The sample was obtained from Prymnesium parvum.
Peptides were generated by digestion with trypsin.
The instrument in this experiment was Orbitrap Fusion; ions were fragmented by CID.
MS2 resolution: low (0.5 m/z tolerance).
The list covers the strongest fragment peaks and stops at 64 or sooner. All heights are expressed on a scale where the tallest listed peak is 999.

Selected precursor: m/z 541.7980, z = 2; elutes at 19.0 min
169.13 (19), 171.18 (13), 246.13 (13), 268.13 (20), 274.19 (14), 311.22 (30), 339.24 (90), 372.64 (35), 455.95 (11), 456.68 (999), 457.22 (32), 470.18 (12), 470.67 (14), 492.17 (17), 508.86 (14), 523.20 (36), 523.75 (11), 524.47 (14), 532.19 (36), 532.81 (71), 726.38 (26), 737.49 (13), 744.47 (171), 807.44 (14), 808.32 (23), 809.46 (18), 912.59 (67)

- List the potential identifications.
  1. VAPAPTAAQTR	0.99

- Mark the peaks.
  171.18 b2, 268.13 b3, 311.22 a4, 339.24 b4, 372.64 y7++, 456.68 y9++, 532.81 prec-H2O++, 726.38 y7-H2O, 744.47 y7, 807.44 b9, 912.59 y9

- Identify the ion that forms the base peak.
  The m/z 456.68 peak is y9++, meaning the last 9 residues (PAPTAAQTR), charge 2+.

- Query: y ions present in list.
  y7 and y9.

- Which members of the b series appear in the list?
  b2, b3, b4 and b9.

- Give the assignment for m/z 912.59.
  Ion: y9. m/z: 912.59. Corresponds to the last 9 residues (PAPTAAQTR), charge 1+.